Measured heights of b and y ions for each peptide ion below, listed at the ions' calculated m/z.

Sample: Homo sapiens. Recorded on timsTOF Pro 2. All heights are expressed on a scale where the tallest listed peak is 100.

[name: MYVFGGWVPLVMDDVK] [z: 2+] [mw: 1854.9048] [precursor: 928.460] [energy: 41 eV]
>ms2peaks
mz 295.1111 RelativeIntensity 54 id b2
mz 361.2082 RelativeIntensity 14 id y3
mz 394.1795 RelativeIntensity 29 id b3
mz 476.2351 RelativeIntensity 16 id y4
mz 541.2479 RelativeIntensity 15 id b4
mz 598.2694 RelativeIntensity 13 id b5
mz 607.2756 RelativeIntensity 19 id y5
mz 655.2908 RelativeIntensity 14 id b6
mz 706.3440 RelativeIntensity 11 id y6
mz 819.4280 RelativeIntensity 10 id y7
mz 841.3702 RelativeIntensity 17 id b7
mz 916.4808 RelativeIntensity 100 id y8
mz 940.4386 RelativeIntensity 32 id b8
mz 1015.5493 RelativeIntensity 24 id y9
mz 1037.4913 RelativeIntensity 8 id b9
mz 1150.5754 RelativeIntensity 2 id b10
mz 1201.6285 RelativeIntensity 3 id y10
mz 1249.6438 RelativeIntensity 8 id b11
mz 1258.6500 RelativeIntensity 11 id y11
mz 1315.6715 RelativeIntensity 18 id y12
mz 1462.7399 RelativeIntensity 11 id y13
mz 1495.7113 RelativeIntensity 6 id b13
mz 1561.8083 RelativeIntensity 3 id y14
mz 1610.7382 RelativeIntensity 6 id b14
$$$$

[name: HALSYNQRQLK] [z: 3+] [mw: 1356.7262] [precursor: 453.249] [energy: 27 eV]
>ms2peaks
mz 209.1033 RelativeIntensity 62 id b2
mz 260.1969 RelativeIntensity 82 id y2
mz 322.1874 RelativeIntensity 56 id b3
mz 393.7327 RelativeIntensity 84 id y6++
mz 409.2194 RelativeIntensity 90 id b4
mz 475.2643 RelativeIntensity 47 id y7++
mz 485.7463 RelativeIntensity 37 id b8++
mz 518.7803 RelativeIntensity 100 id y8++
mz 544.3566 RelativeIntensity 49 id y4
mz 549.7756 RelativeIntensity 56 id b9++
mz 572.2827 RelativeIntensity 59 id b5
mz 575.3224 RelativeIntensity 56 id y9++
mz 606.3176 RelativeIntensity 42 id b10++
mz 610.8409 RelativeIntensity 58 id y10++
mz 672.4152 RelativeIntensity 77 id y5
mz 786.4581 RelativeIntensity 42 id y6
mz 1036.5535 RelativeIntensity 68 id y8
$$$$

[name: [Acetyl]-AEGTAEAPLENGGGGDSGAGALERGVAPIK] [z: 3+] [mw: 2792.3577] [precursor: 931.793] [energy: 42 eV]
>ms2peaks
mz 300.1190 RelativeIntensity 22 id b3
mz 401.1667 RelativeIntensity 16 id b4
mz 428.2867 RelativeIntensity 6 id y4
mz 472.2038 RelativeIntensity 14 id b5
mz 527.3552 RelativeIntensity 13 id y5
mz 601.2464 RelativeIntensity 29 id b6
mz 672.2835 RelativeIntensity 10 id b7
mz 769.3363 RelativeIntensity 11 id b8
mz 806.4261 RelativeIntensity 17 id y18++
mz 834.9368 RelativeIntensity 14 id y19++
mz 891.9583 RelativeIntensity 12 id y20++
mz 1013.0216 RelativeIntensity 18 id y22++
mz 1061.5480 RelativeIntensity 100 id y23++
mz 1097.0665 RelativeIntensity 23 id y24++
mz 1161.5879 RelativeIntensity 13 id y25++
mz 1183.5464 RelativeIntensity 6 id b26++
mz 1197.1064 RelativeIntensity 11 id y26++
mz 1238.7216 RelativeIntensity 6 id y13
mz 1247.6302 RelativeIntensity 6 id y27++
$$$$

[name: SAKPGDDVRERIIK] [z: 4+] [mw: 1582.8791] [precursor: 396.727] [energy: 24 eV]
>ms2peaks
mz 287.1714 RelativeIntensity 24 id b3
mz 384.2242 RelativeIntensity 14 id b4
mz 457.3007 RelativeIntensity 100 id y7++
mz 514.8142 RelativeIntensity 29 id y8++
mz 556.2725 RelativeIntensity 30 id b6
mz 572.3276 RelativeIntensity 19 id y9++
mz 600.8384 RelativeIntensity 87 id y10++
mz 606.3100 RelativeIntensity 36 id b11++
mz 649.3647 RelativeIntensity 60 id y11++
mz 671.2995 RelativeIntensity 20 id b7
mz 913.5942 RelativeIntensity 11 id y7
$$$$

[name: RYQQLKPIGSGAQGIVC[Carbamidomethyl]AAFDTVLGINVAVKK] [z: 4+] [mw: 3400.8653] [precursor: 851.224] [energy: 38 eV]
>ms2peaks
mz 445.3133 RelativeIntensity 36 id y4
mz 514.3060 RelativeIntensity 69 id b8++
mz 576.2889 RelativeIntensity 52 id b4
mz 658.4246 RelativeIntensity 24 id y6
mz 689.3729 RelativeIntensity 25 id b5
mz 714.3913 RelativeIntensity 69 id b13++
mz 799.4441 RelativeIntensity 82 id b15++
mz 817.4679 RelativeIntensity 33 id b6
mz 828.5302 RelativeIntensity 70 id y8
mz 848.9783 RelativeIntensity 97 id b16++
mz 853.4689 RelativeIntensity 100 id y16++
mz 928.9936 RelativeIntensity 57 id b17++
mz 941.6143 RelativeIntensity 44 id y9
mz 959.5452 RelativeIntensity 76 id y18++
mz 1000.0308 RelativeIntensity 46 id b19++
mz 1040.6826 RelativeIntensity 56 id y10
mz 1052.0852 RelativeIntensity 64 id y20++
mz 1073.5649 RelativeIntensity 65 id b20++
mz 1116.1145 RelativeIntensity 61 id y22++
mz 1141.7303 RelativeIntensity 56 id y11
mz 1188.1412 RelativeIntensity 77 id y24++
mz 1287.6785 RelativeIntensity 38 id b24++
$$$$